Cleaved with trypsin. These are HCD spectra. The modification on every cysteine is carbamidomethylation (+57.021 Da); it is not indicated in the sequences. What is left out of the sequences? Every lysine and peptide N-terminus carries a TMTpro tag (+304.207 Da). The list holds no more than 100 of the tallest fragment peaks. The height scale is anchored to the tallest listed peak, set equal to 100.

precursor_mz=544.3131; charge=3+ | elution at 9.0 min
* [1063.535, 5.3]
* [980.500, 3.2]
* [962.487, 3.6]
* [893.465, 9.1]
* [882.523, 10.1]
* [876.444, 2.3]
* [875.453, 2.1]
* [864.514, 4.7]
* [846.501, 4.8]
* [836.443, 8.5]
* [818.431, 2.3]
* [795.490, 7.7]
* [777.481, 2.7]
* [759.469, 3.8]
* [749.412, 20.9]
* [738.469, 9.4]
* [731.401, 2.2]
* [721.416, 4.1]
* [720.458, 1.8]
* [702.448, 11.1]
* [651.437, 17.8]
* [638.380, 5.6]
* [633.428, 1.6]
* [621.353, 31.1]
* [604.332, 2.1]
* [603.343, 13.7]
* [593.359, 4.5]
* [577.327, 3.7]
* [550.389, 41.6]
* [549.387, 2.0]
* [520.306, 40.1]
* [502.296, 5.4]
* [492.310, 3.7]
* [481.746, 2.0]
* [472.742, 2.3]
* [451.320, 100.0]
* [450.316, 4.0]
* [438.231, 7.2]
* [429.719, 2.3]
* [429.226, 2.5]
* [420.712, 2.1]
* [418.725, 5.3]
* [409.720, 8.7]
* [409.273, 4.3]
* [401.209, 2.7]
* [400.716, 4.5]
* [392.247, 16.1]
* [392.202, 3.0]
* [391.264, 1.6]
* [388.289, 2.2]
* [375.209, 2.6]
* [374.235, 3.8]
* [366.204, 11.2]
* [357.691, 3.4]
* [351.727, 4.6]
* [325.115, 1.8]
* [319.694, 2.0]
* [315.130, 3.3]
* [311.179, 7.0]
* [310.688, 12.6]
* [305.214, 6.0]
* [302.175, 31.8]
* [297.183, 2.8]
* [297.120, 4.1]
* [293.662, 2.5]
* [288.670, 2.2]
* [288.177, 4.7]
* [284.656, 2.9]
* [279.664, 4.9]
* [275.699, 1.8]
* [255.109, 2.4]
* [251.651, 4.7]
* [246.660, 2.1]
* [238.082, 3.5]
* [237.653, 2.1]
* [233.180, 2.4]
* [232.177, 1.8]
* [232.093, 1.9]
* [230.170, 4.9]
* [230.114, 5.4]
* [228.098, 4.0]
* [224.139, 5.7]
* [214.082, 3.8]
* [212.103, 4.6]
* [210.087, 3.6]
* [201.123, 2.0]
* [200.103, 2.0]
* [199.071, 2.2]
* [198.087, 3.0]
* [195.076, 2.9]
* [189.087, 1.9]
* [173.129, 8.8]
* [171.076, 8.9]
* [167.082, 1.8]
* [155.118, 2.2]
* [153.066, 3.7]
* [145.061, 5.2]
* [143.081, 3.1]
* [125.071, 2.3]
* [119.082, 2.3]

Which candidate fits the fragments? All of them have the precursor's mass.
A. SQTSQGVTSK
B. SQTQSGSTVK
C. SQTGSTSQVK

Option B: SQTQSGSTVK. Ion matches (b and y): 8 for A, 14 for B and 6 for C.

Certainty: very high
Marked peaks:
145.061	internal-SG
171.076	internal-ST-18
173.129	internal-TV-28
189.087	internal-ST
201.123	internal-TV
212.103	internal-QT-18
214.082	internal-SGS-18
230.114	internal-QT
232.093	internal-SGS
275.699	y(2)^2
305.214	intact tag
392.247	b(1)
451.320	y(1)
492.310	a(2)
502.296	b(2)-18
520.306	b(2)
550.389	y(2)
593.359	a(3)
603.343	b(3)-18
604.332	b(3)-17
621.353	b(3)
633.428	y(3)-18
651.437	y(3)
720.458	y(4)-18
721.416	a(4)
731.401	b(4)-18
738.469	y(4)
749.412	b(4)
777.481	y(5)-18
795.490	y(5)
818.431	b(5)-18
836.443	b(5)
864.514	y(6)-18
875.453	b(6)-18
876.444	b(6)-17
882.523	y(6)
893.465	b(6)
962.487	b(7)-18
980.500	b(7)
1063.535	b(8)-18